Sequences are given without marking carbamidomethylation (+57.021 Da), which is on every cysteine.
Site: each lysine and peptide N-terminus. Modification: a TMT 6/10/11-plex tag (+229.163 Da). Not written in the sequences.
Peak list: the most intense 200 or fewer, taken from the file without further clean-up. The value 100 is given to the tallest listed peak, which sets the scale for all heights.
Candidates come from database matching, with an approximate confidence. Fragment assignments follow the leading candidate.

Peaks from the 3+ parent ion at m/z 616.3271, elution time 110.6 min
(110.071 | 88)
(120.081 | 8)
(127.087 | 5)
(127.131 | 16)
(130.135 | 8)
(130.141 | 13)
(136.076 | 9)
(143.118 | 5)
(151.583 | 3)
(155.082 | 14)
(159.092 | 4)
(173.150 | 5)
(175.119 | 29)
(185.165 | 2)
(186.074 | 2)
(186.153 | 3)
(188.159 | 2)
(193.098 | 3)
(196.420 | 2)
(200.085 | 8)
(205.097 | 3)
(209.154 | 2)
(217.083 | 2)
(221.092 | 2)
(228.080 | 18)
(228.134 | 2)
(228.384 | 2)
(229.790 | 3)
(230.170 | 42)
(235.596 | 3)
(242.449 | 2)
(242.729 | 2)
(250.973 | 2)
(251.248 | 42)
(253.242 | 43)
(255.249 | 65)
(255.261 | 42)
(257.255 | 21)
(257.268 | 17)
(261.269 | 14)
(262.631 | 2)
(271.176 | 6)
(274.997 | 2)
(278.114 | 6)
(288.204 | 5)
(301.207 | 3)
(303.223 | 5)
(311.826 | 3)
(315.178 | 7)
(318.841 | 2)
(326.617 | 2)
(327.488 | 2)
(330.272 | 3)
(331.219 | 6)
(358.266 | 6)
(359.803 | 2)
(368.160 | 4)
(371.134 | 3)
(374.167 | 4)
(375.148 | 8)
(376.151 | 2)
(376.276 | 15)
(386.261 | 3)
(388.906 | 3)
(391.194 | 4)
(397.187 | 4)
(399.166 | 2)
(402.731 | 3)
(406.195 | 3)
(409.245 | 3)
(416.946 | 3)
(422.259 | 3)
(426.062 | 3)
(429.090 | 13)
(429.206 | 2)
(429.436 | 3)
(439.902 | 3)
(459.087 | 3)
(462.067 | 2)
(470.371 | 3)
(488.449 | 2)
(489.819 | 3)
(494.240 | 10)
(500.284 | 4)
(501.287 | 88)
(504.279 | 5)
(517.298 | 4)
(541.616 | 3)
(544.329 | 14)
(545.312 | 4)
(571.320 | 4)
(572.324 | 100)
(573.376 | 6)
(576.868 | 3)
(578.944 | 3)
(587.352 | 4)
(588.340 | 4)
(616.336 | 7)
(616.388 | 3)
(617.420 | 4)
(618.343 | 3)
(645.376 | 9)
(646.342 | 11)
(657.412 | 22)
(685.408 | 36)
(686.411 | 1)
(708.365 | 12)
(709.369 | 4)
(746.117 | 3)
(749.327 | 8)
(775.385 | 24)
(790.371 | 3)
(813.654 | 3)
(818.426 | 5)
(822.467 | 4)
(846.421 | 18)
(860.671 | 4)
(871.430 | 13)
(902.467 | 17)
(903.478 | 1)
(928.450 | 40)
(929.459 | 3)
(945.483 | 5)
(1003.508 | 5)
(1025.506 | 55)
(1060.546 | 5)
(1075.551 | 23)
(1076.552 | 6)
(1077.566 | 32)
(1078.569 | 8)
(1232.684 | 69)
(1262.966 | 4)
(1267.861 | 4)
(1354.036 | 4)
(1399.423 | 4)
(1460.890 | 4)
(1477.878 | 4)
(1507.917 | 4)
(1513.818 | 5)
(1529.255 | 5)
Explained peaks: 175.119 -> y1; 391.194 -> y3; 504.279 -> y4; 708.365 -> y6; 871.430 -> y7; 928.450 -> y8; 1025.506 -> y9; 386.261 -> b2; 501.287 -> b3; 572.324 -> b4; 685.408 -> b5; 822.467 -> b6; 374.167 -> y3-17; 402.731 -> b6-18^2; 358.266 -> a2; 544.329 -> a4; 657.412 -> a5; 278.114 -> internal-GYG; 368.160 -> internal-YGF; 110.071 -> imm(H); 120.081 -> imm(F); 136.076 -> imm(Y); 230.170 -> intact tag; 127.131 -> tag reporter; 130.135 -> tag reporter; 130.141 -> tag reporter; 686.411 -> b5 13C; 709.369 -> y6 13C; 929.459 -> y8 13C
Putative IDs:
1. GVDAIHPGYGFLSER 0.99
Modified residues: only the fixed ones
Precursor mass error: +1.0 ppm
Explained intensity: 43%

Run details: Organism: Cyprinodon variegatus. Conditions of this sample: run type: fraction series; material: liver; sex: male; TMT mix: 5 ethinyl estradiol 100 ng/L pools and 5 solvent control (DMSO) pools; time: 7 days exposure. The enzyme used for digestion was trypsin. Mass spectrometer used: LTQ Orbitrap Elite.